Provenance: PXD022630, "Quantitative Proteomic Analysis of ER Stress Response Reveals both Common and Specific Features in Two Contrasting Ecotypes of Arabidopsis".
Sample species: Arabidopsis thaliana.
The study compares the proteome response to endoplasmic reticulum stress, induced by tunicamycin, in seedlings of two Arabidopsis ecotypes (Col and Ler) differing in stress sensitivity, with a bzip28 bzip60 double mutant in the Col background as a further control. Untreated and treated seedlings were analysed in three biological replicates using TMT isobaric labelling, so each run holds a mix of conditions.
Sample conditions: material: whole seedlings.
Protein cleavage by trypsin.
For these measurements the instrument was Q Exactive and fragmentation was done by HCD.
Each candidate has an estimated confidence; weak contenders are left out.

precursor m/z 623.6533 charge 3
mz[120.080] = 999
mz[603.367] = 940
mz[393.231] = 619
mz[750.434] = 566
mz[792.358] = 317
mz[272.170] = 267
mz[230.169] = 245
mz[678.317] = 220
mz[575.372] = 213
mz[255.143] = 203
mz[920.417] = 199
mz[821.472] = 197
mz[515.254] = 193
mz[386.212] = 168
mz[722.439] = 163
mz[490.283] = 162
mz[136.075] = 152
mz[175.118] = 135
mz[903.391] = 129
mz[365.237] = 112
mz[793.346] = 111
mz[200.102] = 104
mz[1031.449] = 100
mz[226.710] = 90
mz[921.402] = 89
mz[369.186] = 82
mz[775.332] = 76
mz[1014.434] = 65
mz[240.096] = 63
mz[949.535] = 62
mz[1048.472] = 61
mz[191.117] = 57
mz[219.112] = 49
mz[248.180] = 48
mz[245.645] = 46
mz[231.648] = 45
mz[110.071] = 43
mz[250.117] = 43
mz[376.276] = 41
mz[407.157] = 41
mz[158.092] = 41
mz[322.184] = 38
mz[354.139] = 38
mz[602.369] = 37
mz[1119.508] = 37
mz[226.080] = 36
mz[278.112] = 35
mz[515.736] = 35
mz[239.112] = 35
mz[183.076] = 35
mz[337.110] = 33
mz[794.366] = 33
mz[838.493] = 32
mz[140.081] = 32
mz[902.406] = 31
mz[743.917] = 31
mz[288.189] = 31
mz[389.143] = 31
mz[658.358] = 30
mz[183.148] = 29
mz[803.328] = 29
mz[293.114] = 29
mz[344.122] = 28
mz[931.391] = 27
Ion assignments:
mz,ion
120.080,Imm-F
136.075,Imm-Y
158.092,y1-NH3
175.118,y1
191.117,int FA-CO
200.102,int AQ
219.112,int FA
230.169,intact tag
250.117,int NY-CO
255.143,y2-NH3
272.170,y2
278.112,int NY
293.114,int YE
365.237,a1
369.186,y3-NH3
386.212,y3
389.143,int NYE-H2O
393.231,b1
407.157,int NYE
490.283,b2
515.254,y4
515.736,y8-H2O^2
575.372,a3
603.367,b3
678.317,y5
722.439,a4
750.434,b4
775.332,y6-NH3
792.358,y6
821.472,b5
902.406,y7-H2O
903.391,y7-NH3
920.417,y7
949.535,b6
1031.449,y8-NH3
1048.472,y8
1119.508,y9
Putative IDs:
  [+229.1629]-YPIFAQQNYENPR, probability 99%
Modifications: a TMT 6/10/11-plex tag on the N-terminus | Mass error: -2.1 ppm | Matched intensity: 86% | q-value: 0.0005 | Species: Arabidopsis thaliana | Specificity: one end was not made by the enzyme | Residues the ladder does not order: none